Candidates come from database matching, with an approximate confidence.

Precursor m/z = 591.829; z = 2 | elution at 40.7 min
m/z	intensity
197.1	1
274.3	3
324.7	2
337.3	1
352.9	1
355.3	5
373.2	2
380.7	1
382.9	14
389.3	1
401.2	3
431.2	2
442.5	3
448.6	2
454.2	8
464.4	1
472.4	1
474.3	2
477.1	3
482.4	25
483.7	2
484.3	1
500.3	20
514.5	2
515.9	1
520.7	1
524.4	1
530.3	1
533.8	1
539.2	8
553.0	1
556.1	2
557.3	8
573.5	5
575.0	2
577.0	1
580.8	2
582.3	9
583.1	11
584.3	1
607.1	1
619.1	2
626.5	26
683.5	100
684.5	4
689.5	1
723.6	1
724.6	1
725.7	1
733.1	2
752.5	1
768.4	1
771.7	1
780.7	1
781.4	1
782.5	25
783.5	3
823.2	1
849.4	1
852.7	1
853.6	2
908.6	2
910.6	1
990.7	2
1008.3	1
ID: ETGLVGPSPAVR [0.99]
Chemical formula: C51H87N15O17 | Bonds covered: 6 of 11 | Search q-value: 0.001
Fragment ions: 274.3 = y2, 442.5 = y4, 626.5 = y6, 683.5 = y7, 782.5 = y8, 477.1 = y10^2+, 401.2 = b4, 500.3 = b5, 557.3 = b6, 382.9 = y8-H2O^2+, 482.4 = b5-H2O, 539.2 = b6-H2O, 990.7 = b11-H2O, 373.2 = a4, 583.1 = prec-H2O^2+, 684.5 = y7 isotope, 783.5 = y8 isotope

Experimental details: The sample derives from Oncorhynchus mykiss. The enzyme used for digestion was trypsin. Spectra were acquired by CID fragmentation; the instrument was LTQ Orbitrap Elite. Fragment tolerance: 0.5 m/z.